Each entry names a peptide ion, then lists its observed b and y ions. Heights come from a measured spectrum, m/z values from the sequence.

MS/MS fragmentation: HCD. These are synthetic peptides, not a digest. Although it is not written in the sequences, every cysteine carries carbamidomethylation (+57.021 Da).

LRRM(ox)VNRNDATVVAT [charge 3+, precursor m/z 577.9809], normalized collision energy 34
120.066: 100% "y1"; 721.886: 73% "b12 2+"; 191.103: 66% "y2"; 771.420: 35% "b13 2+"; 586.309: 20% "b9 2+";
672.352: 17% "b11 2+"; 806.939: 11% "b14 2+"; 471.774: 5% "b7 2+"; 213.650: 4% "b3 2+"; 270.192: 4% "b2";
528.796: 4% "b8 2+"; 621.828: 4% "b10 2+"; 290.171: 3% "y3"; 426.294: 3% "b3"; 287.168: 2% "b4 2+"

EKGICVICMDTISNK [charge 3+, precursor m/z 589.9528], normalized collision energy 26
968.418: 100% "y8"; 677.346: 57% "y6"; 687.349: 55% "b6"; 808.387: 50% "y7"; 484.712: 25% "y8 2+";
562.320: 25% "y5"; 348.188: 23% "y3"; 800.433: 20% "b7"; 588.281: 18% "b5"; 147.113: 16% "y1";
1081.502: 14% "y9"; 461.272: 11% "y4"; 261.156: 9% "y2"; 258.145: 5% "b2"; 344.178: 5% "b6 2+";
428.250: 5% "b4"; 541.254: 5% "y9 2+"; 960.464: 5% "b8"; 480.736: 2% "b8 2+"

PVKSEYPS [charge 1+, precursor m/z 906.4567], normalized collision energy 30
704.361: 100% "b6"; 325.223: 25% "b3"; 541.298: 25% "b5"; 710.336: 19% "y6"; 412.255: 11% "b4";
197.128: 10% "b2"; 203.103: 10% "y2"; 366.166: 6% "y3"

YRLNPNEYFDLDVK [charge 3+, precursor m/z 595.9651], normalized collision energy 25
736.388: 100% "y6"; 547.299: 91% "b4"; 589.319: 46% "y5"; 444.222: 44% "b7 2+"; 899.451: 42% "y7";
887.437: 32% "b7"; 246.181: 22% "y2"; 379.701: 17% "b6 2+"; 620.298: 17% "y10 2+"; 758.394: 17% "b6";
1028.494: 17% "y8"; 474.292: 15% "y4"; 525.754: 11% "b8 2+"; 368.697: 10% "y6 2+"; 361.208: 7% "y3";
450.229: 7% "y7 2+"; 1050.500: 7% "b8"; 147.113: 6% "y1"; 322.679: 5% "b5 2+"; 320.172: 4% "b2";
274.153: 3% "b4 2+"; 433.256: 3% "b3"; 599.288: 2% "b9 2+"; 1142.536: 2% "y9"; 644.352: 1% "b5";
656.801: 1% "b10 2+"

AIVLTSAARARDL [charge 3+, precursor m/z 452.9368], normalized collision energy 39
480.765: 100% "y9 2+"; 586.841: 86% "y11 2+"; 537.307: 65% "y10 2+"; 185.128: 48% "b2"; 132.102: 12% "y1";
474.267: 10% "y4"; 430.241: 8% "y8 2+"; 613.354: 7% "b12 2+"; 284.197: 5% "b3"; 960.522: 5% "y9";
772.442: 4% "y7"; 859.474: 4% "y8"; 351.206: 2% "y6 2+"; 386.725: 2% "y7 2+"; 403.230: 2% "y3";
630.368: 2% "y5"

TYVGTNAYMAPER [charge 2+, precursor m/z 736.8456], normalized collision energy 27
1109.504: 100% "y10"; 265.118: 93% "b2"; 1208.573: 52% "y11"; 766.355: 46% "y6"; 401.214: 36% "y3";
603.292: 31% "y5"; 951.435: 30% "y8"; 472.251: 29% "y4"; 837.392: 26% "y7"; 1052.483: 20% "y9";
604.790: 14% "y11 2+"; 364.187: 11% "b3"; 175.119: 6% "y1"; 421.208: 4% "b4"; 707.336: 4% "b7";
686.322: 2% "y12 2+"; 522.256: 1% "b5"; 636.299: 1% "b6"; 870.399: 1% "b8"

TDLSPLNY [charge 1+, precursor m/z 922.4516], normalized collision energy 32
506.261: 100% "y4"; 296.124: 70% "y2"; 417.198: 38% "b4"; 514.251: 36% "b5"; 627.335: 19% "b6";
409.208: 13% "y3"; 330.166: 12% "b3"; 593.293: 12% "y5"; 741.378: 8% "b7"; 182.081: 6% "y1";
217.082: 5% "b2"

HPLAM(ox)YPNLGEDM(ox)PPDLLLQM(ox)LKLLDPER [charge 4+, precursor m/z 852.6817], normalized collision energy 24
954.037: 100% "y16 2+"; 636.361: 66% "y16 3+"; 401.214: 28% "y3"; 729.339: 25% "b6"; 905.511: 25% "y15 2+";
940.435: 20% "b8"; 527.263: 18% "b9 2+"; 677.808: 18% "b12 2+"; 1053.519: 17% "b9"; 1178.100: 14% "y20 2+";
1085.068: 13% "y18 2+"; 1027.555: 11% "y17 2+"; 470.721: 10% "b8 2+"; 555.774: 10% "b10 2+"; 751.326: 10% "b13 2+";
685.372: 8% "y17 3+"; 1501.645: 8% "b13"; 1239.583: 7% "b11"; 235.119: 6% "b2"; 566.276: 6% "b5";
893.796: 6% "y23 3+"; 1110.540: 6% "b10"; 620.295: 4% "b11 2+"; 686.387: 4% "y11 2+"; 823.431: 4% "y21 3+";
1149.590: 4% "y19 2+"; 1354.610: 4% "b12"; 175.119: 3% "y1"; 516.241: 3% "y4"; 723.715: 3% "y18 3+";
742.409: 3% "y6"; 742.929: 3% "y12 2+"; 785.736: 3% "y20 3+"; 629.325: 1% "y5"; 799.471: 1% "y13 2+";
856.984: 1% "y14 2+"; 948.150: 1% "y24 3+"

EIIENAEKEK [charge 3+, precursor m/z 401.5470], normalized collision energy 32
718.373: 100% "y6"; 847.416: 66% "y7"; 147.113: 53% "y1"; 604.330: 53% "y5"; 243.134: 52% "b2";
404.250: 41% "y3"; 533.293: 36% "y4"; 424.211: 34% "y7 2+"; 480.753: 33% "y8 2+"; 276.155: 29% "y2";
359.690: 26% "y6 2+"; 302.669: 14% "y5 2+"; 464.243: 12% "b8 2+"; 960.500: 1% "y8"

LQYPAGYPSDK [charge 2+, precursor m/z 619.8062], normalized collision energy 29
242.150: 100% "b2"; 834.399: 93% "y8"; 997.463: 58% "y9"; 446.225: 41% "y4"; 417.703: 21% "y8 2+";
405.213: 14% "b3"; 499.235: 13% "y9 2+"; 666.309: 11% "y6"; 737.346: 11% "y7"; 609.288: 4% "y5";
147.113: 3% "y1"; 262.140: 2% "y2"; 349.172: 1% "y3"; 630.325: 1% "b6"; 793.388: 1% "b7"

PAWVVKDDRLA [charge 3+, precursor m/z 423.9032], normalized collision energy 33
589.294: 100% "y5"; 474.267: 71% "y4"; 717.389: 70% "y6"; 355.176: 64% "b3"; 816.457: 64% "y7";
454.245: 30% "b4"; 915.526: 30% "y8"; 359.240: 27% "y3"; 169.097: 26% "b2"; 551.306: 21% "y9 2+";
586.825: 21% "y10 2+"; 458.267: 15% "y8 2+"; 359.198: 14% "y6 2+"; 408.732: 14% "y7 2+"; 553.313: 2% "b5";
203.139: 1% "y2"; 534.285: 1% "b9 2+"

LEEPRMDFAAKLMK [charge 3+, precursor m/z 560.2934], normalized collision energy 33
654.352: 100% "y11 2+"; 783.394: 95% "y13 2+"; 718.873: 72% "y12 2+"; 243.134: 49% "b2"; 147.113: 23% "y1";
278.153: 18% "y2"; 391.237: 15% "y3"; 644.821: 11% "b11 2+"; 871.398: 9% "b7"; 590.369: 8% "y5";
661.407: 7% "y6"; 519.332: 5% "y4"; 701.363: 5% "b12 2+"; 808.475: 5% "y7"; 372.177: 4% "b3";
404.741: 4% "y7 2+"; 1018.466: 4% "b8"; 1160.541: 3% "b10"; 1288.635: 3% "b11"; 331.207: 2% "y6 2+";
605.825: 2% "y10 2+"; 1089.503: 2% "b9"; 436.203: 1% "b7 2+"